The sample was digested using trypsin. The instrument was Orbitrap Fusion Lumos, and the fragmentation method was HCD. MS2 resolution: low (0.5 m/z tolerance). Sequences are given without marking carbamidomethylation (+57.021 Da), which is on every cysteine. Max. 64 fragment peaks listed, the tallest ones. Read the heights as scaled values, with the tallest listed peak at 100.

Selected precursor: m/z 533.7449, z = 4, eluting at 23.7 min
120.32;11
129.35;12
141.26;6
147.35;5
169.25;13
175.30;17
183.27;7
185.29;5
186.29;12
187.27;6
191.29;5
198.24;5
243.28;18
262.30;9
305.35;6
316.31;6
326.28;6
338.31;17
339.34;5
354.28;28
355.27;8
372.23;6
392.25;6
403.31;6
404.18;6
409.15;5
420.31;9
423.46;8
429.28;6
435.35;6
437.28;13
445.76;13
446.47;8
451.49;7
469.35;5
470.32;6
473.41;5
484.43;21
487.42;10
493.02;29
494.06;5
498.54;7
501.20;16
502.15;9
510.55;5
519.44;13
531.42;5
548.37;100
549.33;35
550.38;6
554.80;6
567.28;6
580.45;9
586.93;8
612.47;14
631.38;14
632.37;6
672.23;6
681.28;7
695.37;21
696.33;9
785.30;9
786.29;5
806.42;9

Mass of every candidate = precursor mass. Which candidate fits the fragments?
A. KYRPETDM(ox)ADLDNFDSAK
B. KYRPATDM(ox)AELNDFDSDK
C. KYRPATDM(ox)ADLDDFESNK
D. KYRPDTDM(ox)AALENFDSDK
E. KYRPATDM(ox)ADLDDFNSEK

(A)
Matched b and y ion counts: 12 for A, 5 for B, 2 for C, 7 for D and 2 for E.

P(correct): 99%
Fragment annotation:
305.35  y3
567.28  y5
681.28  y6
548.37  y10^2
445.76  b7^2
519.44  b8^2
554.80  b9^2
612.47  b10^2
420.31  y4 or a3
120.32  imm F